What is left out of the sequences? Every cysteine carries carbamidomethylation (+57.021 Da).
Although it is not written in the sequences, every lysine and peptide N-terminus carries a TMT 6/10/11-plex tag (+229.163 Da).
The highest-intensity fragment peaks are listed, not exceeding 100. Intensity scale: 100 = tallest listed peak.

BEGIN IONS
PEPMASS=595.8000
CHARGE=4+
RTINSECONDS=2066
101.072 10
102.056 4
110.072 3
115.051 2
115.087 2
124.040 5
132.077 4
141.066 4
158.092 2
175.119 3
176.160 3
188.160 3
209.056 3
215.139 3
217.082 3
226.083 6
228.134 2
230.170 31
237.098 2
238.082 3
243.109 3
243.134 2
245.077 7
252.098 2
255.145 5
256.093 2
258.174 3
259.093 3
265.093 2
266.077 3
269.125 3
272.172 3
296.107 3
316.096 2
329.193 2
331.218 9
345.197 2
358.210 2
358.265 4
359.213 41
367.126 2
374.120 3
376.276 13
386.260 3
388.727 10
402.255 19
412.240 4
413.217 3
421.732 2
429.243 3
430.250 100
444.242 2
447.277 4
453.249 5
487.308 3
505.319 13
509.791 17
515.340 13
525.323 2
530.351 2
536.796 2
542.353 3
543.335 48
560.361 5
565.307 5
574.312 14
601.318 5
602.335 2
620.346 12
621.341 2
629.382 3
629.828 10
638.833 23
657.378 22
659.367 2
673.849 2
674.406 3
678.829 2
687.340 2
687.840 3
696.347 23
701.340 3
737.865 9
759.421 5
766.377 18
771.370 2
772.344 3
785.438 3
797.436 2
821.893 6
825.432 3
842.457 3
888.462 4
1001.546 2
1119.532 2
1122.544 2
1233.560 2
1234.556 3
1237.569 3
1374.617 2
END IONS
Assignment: EAINQGM(ox)DEELERDEK
Assignment confidence: very strong, 99%
Modifications: oxidation on M7
Chemical formula: C92[13C]8H164N24[15N]2O38S
Calculated monoisotopic mass: 2379.1630 Da
Bond coverage: 15 of 15
Peak annotations: 430.250 is b(2), 543.335 is b(3), 359.213 is b(1), 230.170 is tag ion, 638.833 is y(8)^2+, 696.347 is y(9)^2+, 657.378 is b(4), 402.255 is a(2), 509.791 is y(6)^2+, 574.312 is y(7)^2+, 505.319 is y(2), 515.340 is a(3), 376.276 is y(1), 620.346 is y(3), 629.828 is y(8)-H2O^2+, 101.072 is Imm-Q, 388.727 is y(4)^2+, 331.218 is a(1), 245.077 is int(DE), 453.249 is y(5)^2+, 759.421 is y(4)-NH3, 565.307 is y(7)-H2O^2+, 412.240 is b(2)-H2O, 102.056 is Imm-E, 888.462 is y(5)-NH3, 358.265 is y(1)-H2O, 842.457 is b(6), 217.082 is int(DE-CO), 374.120 is int(DEE), 825.432 is b(6)-NH3, 629.382 is a(4), 487.308 is y(2)-H2O, 243.109 is int(NQ), 259.093 is int(EE), 215.139 is int(EL-CO), 785.438 is b(5), 413.217 is int(INQG), 687.840 is y(9)-NH3^2+, 1234.556 is b(9) isotope, 602.335 is y(3)-H2O, 525.323 is b(3)-H2O, 1001.546 is y(6)-NH3, 444.242 is y(5)-H2O^2+, 687.340 is y(9)-H2O^2+, 243.134 is int(EL), 1233.560 is b(9), 228.134 is int(IN)

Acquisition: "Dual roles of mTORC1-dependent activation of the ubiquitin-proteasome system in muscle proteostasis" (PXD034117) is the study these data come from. The sample derives from Mus musculus. Experimental condition: material: skeletal muscle. Digested with trypsin. Mass spectrometer: Q Exactive HF.